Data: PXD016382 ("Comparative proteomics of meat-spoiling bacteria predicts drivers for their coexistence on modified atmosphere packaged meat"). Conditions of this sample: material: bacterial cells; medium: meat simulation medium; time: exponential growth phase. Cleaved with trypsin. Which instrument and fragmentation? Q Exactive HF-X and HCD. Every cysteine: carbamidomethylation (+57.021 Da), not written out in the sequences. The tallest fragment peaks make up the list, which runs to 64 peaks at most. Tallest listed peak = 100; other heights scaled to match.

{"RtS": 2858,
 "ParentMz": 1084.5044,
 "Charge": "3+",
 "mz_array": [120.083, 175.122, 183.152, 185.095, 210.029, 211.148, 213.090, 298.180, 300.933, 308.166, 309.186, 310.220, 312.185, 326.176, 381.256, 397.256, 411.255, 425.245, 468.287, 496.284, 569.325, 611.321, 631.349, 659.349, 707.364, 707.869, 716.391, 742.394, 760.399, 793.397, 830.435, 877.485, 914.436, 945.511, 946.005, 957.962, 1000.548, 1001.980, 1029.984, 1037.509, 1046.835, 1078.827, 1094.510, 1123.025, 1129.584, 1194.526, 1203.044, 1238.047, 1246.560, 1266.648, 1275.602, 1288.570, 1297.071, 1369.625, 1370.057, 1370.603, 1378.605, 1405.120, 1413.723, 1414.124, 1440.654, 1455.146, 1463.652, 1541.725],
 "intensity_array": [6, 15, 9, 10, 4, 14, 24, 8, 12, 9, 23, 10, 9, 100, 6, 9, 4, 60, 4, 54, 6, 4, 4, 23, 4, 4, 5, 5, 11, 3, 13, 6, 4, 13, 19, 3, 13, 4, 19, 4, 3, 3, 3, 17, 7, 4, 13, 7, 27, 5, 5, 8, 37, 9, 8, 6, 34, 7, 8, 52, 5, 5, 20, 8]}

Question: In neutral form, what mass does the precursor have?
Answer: (m/z − 1.00728) × 3 = 3250.491 Da.

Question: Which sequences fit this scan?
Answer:
  DPIVAYTSCGEGSSNQGDFHEGINFASVHR (99%)

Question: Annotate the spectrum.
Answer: b3 = 326.176, b4 = 425.245, b5 = 496.284, y26^2 = 1414.124, y24^2 = 1297.071, y25^2 = 1378.605, y23^2 = 1246.560, b2 = 213.090, b6 = 659.349, y27^2 = 1463.652, y19^2 = 1029.984, y21^2 = 1123.025, y1 = 175.122, int(PI) = 211.148, y7 = 830.435, y22^2 = 1203.044, y9 = 1000.548, b7 = 760.399, a2 = 185.095, y25-H2O^2 = 1369.625, int(PI-CO) = 183.152, b3-H2O = 308.166, y2 = 312.185, y12 = 1413.723, a3 = 298.180, y24-NH3^2 = 1288.570, y23-NH3^2 = 1238.047, y26-H2O^2 = 1405.120, y10 = 1129.584, immonium F = 120.083, y5 = 569.325, int(PIVA) = 381.256, y11 = 1266.648, y6 = 716.391, b7-H2O = 742.394, y27-NH3^2 = 1455.146, y22-NH3^2 = 1194.526, a6 = 631.349, a5 = 468.287, y16^2 = 914.436, y12^2 iso1 = 707.869, y12^2 = 707.364, y3 = 411.255, precursor-NH3^3 = 1078.827, y17^2 = 957.962, y14^2 = 793.397, y20^2 = 1094.510

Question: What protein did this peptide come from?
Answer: 2-oxoisovalerate dehydrogenase subunit alpha (bkdAA, A0A2X0QP21, Brochothrix thermosphacta), residues 151 to 180 (shared; other genes: 1).

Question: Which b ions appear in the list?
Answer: b2, b3, b4, b5, b6 and b7.